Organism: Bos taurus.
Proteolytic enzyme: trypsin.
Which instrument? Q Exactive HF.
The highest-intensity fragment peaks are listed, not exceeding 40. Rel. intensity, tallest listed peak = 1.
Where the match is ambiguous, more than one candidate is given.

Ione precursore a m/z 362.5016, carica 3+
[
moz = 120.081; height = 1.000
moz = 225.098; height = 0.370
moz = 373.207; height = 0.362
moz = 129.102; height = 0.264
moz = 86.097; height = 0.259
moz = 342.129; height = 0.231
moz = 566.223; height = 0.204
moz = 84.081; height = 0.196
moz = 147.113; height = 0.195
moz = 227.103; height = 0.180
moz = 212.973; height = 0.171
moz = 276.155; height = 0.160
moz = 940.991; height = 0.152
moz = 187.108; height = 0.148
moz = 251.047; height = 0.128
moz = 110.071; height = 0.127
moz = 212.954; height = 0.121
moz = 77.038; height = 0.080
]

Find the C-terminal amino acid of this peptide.
K = lysine.

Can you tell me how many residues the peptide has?
Its length is 9 residues.

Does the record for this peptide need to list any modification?
No reportable modification.

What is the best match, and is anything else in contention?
{"SHPEDFPEK": 0.99}

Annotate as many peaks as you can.
120.081 [imm. F]; 225.098 [b2]; 373.207 [y3]; 129.102 [y1-H2O]; 342.129 [internal PED]; 566.223 [b5]; 84.081 [imm. K-NH3]; 147.113 [y1]; 227.103 [internal PE]; 276.155 [y2]; 187.108 [y3++]; 110.071 [imm. H]